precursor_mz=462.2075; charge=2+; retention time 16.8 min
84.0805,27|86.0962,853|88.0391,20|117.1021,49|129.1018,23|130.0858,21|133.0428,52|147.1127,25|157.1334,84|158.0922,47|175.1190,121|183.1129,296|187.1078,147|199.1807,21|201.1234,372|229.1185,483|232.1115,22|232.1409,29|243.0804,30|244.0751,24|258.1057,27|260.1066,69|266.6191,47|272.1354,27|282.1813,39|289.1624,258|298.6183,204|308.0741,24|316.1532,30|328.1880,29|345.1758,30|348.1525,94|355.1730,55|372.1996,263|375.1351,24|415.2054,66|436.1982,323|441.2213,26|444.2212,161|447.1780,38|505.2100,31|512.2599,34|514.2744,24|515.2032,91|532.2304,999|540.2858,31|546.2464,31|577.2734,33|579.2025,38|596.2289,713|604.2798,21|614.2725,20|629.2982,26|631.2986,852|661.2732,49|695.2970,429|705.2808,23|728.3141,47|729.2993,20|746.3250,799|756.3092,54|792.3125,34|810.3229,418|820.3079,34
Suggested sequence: LDVC[Carbamidomethyl]M[Oxidation]GGR
Conf.: 99%
PTMs: carbamidomethylation on C4 and oxidation on M5; Chemical formula: C35H62N12O13S2; Theoretical neutral mass: 922.4001 Da; Precursor error: +0.4 ppm; Cleavages seen: 7 of 7; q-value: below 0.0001; Residues whose order the peaks leave open: none
Annotation:
86.0962  immonium L/I
88.0391  immonium D
133.0428  immonium C(cam)
158.0922  y(1)-NH3+
175.1190  y(1)+
201.1234  a(2)+
229.1185  b(2)+
232.1115  internal VC[Carbamidomethyl]-CO
232.1409  y(2)+
260.1066  internal VC[Carbamidomethyl]
266.6191  y(5)-CH4SO++
272.1354  y(3)-NH3+
289.1624  y(3)+
298.6183  y(5)++
308.0741  internal C[Carbamidomethyl]M[Oxidation]
316.1532  y(6)-CH4SO++
328.1880  b(3)+
348.1525  y(6)++
372.1996  y(4)-CH4SO+
375.1351  internal DVC[Carbamidomethyl]
436.1982  y(4)+
532.2304  y(5)-CH4SO+
579.2025  y(5)-NH3+
596.2289  y(5)+
631.2986  y(6)-CH4SO+
695.2970  y(6)+
746.3250  y(7)-CH4SO+
792.3125  y(7)-H2O+
810.3229  y(7)+

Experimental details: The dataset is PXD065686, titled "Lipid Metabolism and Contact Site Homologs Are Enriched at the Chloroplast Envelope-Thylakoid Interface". The biological material was derived from Lathyrus oleraceus. enzyme=trypsin. Data were collected on Orbitrap Eclipse.